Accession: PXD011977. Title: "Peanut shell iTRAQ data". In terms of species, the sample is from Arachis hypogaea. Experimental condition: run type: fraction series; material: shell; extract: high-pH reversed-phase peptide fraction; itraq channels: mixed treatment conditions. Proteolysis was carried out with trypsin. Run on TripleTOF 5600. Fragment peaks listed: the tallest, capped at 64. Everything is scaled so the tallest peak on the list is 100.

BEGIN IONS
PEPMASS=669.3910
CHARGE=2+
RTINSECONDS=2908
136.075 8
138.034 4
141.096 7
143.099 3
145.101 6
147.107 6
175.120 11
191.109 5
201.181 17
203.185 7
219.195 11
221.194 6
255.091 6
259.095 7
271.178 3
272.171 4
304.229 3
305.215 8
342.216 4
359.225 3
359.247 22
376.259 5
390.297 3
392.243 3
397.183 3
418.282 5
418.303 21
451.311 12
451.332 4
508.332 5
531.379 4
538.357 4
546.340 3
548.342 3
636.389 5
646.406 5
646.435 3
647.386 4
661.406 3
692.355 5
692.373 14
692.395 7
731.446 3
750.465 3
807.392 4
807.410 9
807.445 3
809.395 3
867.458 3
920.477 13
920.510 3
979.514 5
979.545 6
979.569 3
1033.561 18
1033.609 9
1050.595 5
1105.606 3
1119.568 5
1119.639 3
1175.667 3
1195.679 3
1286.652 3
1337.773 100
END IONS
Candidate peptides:
  (+304.21)-LIDFADALR (prob. 99%)
Modified residues: an iTRAQ 8-plex tag on the N-terminus
Chemical formula: C54[13C]7H100N15[15N]O17
Calculated monoisotopic mass: 1336.7658 Da
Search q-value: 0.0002
Measured neutral mass: 1336.767 Da
Stretches of unproven order: F4-D6
Annotated peaks: 175.12 (y1) | 271.18 (y2-NH3) | 305.22 (tag ion) | 342.22 (y3-NH3) | 359.25 (y3) | 390.30 (a1) | 418.30 (b1) | 531.38 (b2) | 646.41 (b3) | 692.37 (y6) | 807.39 (y7) | 920.48 (y8) | 979.55 (b6) | 1050.60 (b7) | 1337.77 (prec)